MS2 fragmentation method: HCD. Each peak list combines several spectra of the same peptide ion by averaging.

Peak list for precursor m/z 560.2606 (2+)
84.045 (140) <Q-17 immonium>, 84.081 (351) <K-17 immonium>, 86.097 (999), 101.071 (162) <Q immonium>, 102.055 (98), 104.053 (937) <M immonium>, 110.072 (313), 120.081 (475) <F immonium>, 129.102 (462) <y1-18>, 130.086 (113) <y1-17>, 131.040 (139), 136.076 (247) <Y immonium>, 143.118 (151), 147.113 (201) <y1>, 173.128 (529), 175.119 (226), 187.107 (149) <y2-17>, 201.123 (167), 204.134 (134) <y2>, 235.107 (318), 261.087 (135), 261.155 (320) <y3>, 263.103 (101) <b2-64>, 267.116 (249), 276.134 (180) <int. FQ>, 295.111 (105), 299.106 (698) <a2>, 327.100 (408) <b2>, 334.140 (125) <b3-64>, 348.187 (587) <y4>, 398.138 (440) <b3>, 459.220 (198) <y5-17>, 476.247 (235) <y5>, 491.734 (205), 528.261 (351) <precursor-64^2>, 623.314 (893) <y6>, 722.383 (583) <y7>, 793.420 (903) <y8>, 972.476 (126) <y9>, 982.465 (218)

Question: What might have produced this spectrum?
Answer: M[+15.9949]Y[+15.9949]AVFQSGGK (confidence 99%)

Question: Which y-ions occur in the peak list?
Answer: y1, y2, y3, y4, y5, y6, y7, y8 and y9.